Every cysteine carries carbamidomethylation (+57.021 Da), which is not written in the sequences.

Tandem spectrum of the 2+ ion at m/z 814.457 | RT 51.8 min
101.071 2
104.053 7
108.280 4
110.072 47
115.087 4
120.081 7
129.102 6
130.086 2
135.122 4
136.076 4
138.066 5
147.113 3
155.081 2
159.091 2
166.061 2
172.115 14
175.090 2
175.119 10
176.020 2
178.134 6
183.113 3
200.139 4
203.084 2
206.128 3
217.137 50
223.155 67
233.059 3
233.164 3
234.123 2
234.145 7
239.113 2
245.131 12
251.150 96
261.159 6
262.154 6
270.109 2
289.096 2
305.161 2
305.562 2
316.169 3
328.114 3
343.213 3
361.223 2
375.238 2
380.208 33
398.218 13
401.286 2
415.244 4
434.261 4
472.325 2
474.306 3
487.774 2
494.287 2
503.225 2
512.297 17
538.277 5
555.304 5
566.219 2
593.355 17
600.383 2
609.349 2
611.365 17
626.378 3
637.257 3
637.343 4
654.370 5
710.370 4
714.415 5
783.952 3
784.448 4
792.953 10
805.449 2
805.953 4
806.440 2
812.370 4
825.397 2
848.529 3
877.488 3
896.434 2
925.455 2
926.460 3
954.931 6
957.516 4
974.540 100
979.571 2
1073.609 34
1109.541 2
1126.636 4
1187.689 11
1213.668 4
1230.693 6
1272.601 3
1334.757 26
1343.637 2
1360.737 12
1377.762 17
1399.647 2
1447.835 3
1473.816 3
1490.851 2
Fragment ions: 175.119 -> y1 | 401.286 -> y3 | 472.325 -> y4 | 600.383 -> y5 | 877.488 -> y7 | 974.540 -> y8 | 487.774 -> y8^2 | 1073.609 -> y9 | 1230.693 -> y10 | 1377.762 -> y11 | 1490.851 -> y12 | 251.150 -> b2 | 398.218 -> b3 | 555.304 -> b4 | 654.370 -> b5 | 957.516 -> y8-NH3 | 1213.668 -> y10-NH3 | 1360.737 -> y11-NH3 | 1473.816 -> y12-NH3 | 380.208 -> b3-H2O | 538.277 -> b4-NH3 | 637.343 -> b5-NH3 | 223.155 -> a2 | 626.378 -> a5 | 805.449 -> prec-H2O^2 | 233.164 -> internal LF-CO | 261.159 -> internal LF | 305.161 -> internal FR(+0.98) | 503.225 -> internal PNYQ | 101.071 -> immonium Q | 110.072 -> immonium H | 120.081 -> immonium F | 136.076 -> immonium Y
Top candidate: HLFR(+0.98)VPNYQALLR
Certainty: 90%
Chemical formula: C76H118N22O18
Monoisotopic mass: 1626.8994 Da
Backbone bonds with an ion: 10 of 12
Organism: Mus musculus
Measured neutral mass: 1626.899 Da
Residues whose order the peaks leave open: N7-Y8

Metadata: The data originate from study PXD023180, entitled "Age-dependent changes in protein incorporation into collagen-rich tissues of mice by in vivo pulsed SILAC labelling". Origin (species): Mus musculus. Experimental condition: treatment: pulsed SILAC heavy lysine diet. Protein cleavage by trypsin. Fragment ions were generated by HCD.